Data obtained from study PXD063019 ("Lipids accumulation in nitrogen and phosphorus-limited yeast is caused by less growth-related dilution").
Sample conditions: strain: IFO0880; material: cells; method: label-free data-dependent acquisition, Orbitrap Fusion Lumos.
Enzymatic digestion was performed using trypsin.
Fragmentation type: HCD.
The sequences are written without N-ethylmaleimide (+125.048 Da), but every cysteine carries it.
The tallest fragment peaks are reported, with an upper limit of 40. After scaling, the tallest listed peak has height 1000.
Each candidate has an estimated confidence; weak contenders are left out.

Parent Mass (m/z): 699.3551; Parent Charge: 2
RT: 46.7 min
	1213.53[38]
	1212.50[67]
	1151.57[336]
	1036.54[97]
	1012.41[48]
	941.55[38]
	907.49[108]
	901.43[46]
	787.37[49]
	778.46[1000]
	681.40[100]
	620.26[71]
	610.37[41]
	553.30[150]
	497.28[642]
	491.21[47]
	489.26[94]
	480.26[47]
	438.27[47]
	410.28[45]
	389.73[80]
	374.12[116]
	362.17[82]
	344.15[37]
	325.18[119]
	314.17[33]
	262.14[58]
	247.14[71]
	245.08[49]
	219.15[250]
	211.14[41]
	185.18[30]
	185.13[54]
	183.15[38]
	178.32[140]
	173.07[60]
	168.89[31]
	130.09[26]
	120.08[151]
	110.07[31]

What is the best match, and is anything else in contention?
FVDEEPALPPQR
Confidence in the match: confident, 99%
Not ruled out: -

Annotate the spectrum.
m/z 120.08: imm F
m/z 183.15: internal LP-28
m/z 185.13: internal AL
m/z 211.14: internal LP
m/z 219.15: a2
m/z 245.08: internal DE
m/z 247.14: b2
m/z 344.15: internal VDE
m/z 362.17: b3
m/z 374.12: internal DEE
m/z 389.73: y7^2+
m/z 480.26: y4-17
m/z 491.21: b4
m/z 497.28: y4
m/z 610.37: y5
m/z 620.26: b5
m/z 681.40: y6
m/z 778.46: y7
m/z 901.43: b8
m/z 907.49: y8
m/z 1036.54: y9
m/z 1151.57: y10

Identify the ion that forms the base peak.
m/z 778.46 is identified as y7, representing the last 7 residues (PALPPQR), charge 1+.

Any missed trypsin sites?
Zero missed sites.

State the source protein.
Required for respiratory growth protein 9, mitochondrial (FGENESH: predicted gene_18.74, A0A0K3CS48, Rhodotorula toruloides), residues 108 to 119.

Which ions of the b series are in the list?
b2, b3, b4, b5 and b8.